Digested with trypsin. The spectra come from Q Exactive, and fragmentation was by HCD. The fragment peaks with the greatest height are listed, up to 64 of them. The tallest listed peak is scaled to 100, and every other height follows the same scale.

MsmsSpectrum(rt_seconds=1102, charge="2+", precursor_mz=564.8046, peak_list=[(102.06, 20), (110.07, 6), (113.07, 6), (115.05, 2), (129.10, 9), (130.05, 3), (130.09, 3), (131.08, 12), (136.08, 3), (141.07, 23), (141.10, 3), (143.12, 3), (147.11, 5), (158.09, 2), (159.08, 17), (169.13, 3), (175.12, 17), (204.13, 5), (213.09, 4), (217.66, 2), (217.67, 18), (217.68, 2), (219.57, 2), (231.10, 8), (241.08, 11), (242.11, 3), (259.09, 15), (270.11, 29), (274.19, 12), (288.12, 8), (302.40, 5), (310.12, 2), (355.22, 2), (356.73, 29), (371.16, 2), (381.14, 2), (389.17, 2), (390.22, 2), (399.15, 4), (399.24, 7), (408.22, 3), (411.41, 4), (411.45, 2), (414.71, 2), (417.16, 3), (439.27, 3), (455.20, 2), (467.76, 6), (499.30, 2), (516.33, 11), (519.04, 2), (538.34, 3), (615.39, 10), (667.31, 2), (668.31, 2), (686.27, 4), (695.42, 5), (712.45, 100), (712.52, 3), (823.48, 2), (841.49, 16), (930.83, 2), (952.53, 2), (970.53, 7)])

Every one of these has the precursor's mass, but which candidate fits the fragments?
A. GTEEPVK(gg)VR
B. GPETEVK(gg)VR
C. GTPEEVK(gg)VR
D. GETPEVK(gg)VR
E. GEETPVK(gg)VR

Best fit: A
Count of matched b and y ions: 11 for A, 4 for B, 6 for C, 6 for D and 7 for E.

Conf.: confident, 99%
Fragment annotation:
imm E 102.06
a2 131.08
b2-H2O 141.07
y1-NH3 158.09
b2 159.08
y1 175.12
internal-TE-H2O 213.09
internal-TE 231.10
internal-EE-H2O 241.08
internal-EE 259.09
b3-H2O 270.11
y2 274.19
b3 288.12
y5++ 356.73
a4 389.17
b4-H2O 399.15
b4 417.16
internal-PVK(gg) 439.27
y3-NH3 499.30
y3 516.33
internal-PVK(gg)V 538.34
y4 615.39
y5-NH3 695.42
y5 712.45
y6-H2O 823.48
y6 841.49
y7-H2O 952.53
y7 970.53